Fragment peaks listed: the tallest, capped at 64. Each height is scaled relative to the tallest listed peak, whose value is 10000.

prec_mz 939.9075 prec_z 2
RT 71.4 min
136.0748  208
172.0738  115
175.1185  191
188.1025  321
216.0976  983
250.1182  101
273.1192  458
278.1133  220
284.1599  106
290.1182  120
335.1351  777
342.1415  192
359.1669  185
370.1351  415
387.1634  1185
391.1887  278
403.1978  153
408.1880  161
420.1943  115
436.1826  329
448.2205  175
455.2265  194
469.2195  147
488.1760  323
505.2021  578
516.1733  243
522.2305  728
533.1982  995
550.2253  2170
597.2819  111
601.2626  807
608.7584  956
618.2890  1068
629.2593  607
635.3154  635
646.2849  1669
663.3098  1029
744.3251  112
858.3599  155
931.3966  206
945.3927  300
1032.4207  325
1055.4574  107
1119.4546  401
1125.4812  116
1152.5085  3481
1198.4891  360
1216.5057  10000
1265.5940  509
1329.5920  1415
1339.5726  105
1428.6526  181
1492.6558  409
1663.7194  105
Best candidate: NTGNYLPSSSNM(ox)QYMR
Estimated confidence: high
Alternatives: n/a
Mods: oxidation on M12 | Chemical formula: C77H119N23O28S2 | Monoisotopic mass: 1877.8036 Da | Explained intensity: 86% | Bond coverage: 12 of 15 | Measured neutral mass: 1877.800 Da
Labelled peaks:
Y immonium: 136.07
y1: 175.12
a2: 188.10
b2: 216.10
internal NY-28: 250.12
b3: 273.12
internal NY: 278.11
internal GNY: 335.14
a4: 359.17
b4-17: 370.14
b4: 387.16
internal TGNY: 436.18
internal GNYL: 448.22
y3: 469.22
a5: 522.23
b5-17: 533.20
b5: 550.23
y4: 597.28
y10^2: 608.76
a6: 635.32
b6-17: 646.28
b6: 663.31
y6: 858.36
precursor-17^2: 931.40
y7: 945.39
y8: 1032.42
y9-64: 1055.46
y9: 1119.45
y10-64: 1152.51
y10-18: 1198.49
y10: 1216.51
y11-64: 1265.59
y11: 1329.59
y12-64: 1428.65
y12: 1492.66
y14: 1663.72

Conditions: The specimen is from Heligmosomoides polygyrus bakeri. The sample: material: excretory-secretory products; time: L4 stage (6 days post infection). The protease used was trypsin. The mass spectrometer was LTQ Orbitrap Elite.